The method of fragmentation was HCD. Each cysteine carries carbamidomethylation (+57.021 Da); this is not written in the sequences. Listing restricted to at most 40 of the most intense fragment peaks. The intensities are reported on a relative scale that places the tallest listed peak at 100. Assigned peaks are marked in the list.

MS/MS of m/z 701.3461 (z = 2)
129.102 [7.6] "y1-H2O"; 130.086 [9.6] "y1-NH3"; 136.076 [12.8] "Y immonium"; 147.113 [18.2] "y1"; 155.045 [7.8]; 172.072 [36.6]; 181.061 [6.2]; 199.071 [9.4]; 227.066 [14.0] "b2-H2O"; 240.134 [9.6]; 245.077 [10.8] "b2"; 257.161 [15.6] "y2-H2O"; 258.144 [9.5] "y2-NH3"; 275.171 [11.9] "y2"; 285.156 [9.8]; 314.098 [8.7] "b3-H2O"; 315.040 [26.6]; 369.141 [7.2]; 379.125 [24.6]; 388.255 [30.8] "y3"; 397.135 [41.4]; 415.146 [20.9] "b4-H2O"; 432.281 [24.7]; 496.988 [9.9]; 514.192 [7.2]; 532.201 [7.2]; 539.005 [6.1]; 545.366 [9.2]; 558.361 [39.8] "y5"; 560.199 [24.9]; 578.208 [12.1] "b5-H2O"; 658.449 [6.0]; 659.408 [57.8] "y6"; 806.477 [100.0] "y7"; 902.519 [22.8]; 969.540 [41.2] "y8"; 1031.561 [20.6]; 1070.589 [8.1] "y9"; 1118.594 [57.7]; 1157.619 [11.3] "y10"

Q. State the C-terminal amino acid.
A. Lysine, symbol K.

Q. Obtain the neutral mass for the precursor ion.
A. It comes to 1400.678 Da, via (m/z − 1.00728) × 2.

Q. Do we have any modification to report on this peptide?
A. No modifications to list.

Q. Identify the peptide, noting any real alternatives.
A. {"EDSTYFTGILQK": "high, 99%"}

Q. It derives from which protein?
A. Reticulon-1 (RTN1, Q16799), residues 118 to 129.

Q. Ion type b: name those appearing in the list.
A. b2.

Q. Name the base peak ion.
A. The annotation at m/z 806.477 is y7, which stands for the last 7 residues (FTGILQK), charge 1+.

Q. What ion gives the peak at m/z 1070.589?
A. That peak, m/z 1070.589, is y9: the last 9 residues (TYFTGILQK), charge 1+.